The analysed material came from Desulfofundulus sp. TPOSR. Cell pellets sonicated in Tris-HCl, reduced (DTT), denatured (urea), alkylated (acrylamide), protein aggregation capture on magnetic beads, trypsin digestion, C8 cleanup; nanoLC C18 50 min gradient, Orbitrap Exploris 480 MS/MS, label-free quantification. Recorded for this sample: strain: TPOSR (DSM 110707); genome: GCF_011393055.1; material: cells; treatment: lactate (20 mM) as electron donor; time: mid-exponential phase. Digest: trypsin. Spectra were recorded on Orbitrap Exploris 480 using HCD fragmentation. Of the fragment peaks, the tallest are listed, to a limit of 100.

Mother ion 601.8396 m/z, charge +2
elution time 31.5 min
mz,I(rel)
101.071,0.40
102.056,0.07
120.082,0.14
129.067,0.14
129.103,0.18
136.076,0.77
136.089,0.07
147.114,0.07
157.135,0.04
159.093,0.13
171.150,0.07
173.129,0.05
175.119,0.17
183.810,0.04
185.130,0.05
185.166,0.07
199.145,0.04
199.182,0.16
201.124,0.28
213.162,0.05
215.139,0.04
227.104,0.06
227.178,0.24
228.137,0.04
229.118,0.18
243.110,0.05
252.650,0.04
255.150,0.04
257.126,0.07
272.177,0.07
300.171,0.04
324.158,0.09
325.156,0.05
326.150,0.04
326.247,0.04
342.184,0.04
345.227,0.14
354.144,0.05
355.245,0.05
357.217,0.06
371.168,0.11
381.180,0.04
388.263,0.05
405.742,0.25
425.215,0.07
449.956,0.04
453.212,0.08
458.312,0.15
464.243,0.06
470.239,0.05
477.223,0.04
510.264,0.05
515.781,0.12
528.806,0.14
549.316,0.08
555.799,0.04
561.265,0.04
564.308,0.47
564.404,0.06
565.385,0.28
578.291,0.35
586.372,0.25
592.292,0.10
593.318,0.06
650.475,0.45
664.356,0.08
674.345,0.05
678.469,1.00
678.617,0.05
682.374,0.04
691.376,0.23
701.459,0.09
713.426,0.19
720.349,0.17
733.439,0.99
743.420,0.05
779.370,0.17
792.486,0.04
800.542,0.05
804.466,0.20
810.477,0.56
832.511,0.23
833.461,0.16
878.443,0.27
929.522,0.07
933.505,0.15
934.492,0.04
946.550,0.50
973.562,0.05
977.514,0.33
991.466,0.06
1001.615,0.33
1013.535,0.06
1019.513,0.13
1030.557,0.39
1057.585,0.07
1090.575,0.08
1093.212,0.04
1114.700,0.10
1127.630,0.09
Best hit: GAQNVFQLGIR - 99%
Calculated mass: 1201.6568 Da
Matched intensity: 24%
Cleavages seen: 8 of 10
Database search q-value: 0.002
Cleavage: one end was not made by the enzyme
Fragment matches: 733.439 [y6], 946.550 [y8], 101.071 [a2], 586.372 [y5], 832.511 [y7], 175.119 [y1], 458.312 [y4], 345.227 [y3], 129.067 [b2], 120.082 [imm F], 371.168 [b4], 453.212 [b5-NH3], 1057.585 [y9-NH3], 257.126 [b3], 929.522 [y8-NH3], 593.318 [parent-NH3²⁺], 354.144 [b4-NH3], 470.239 [b5]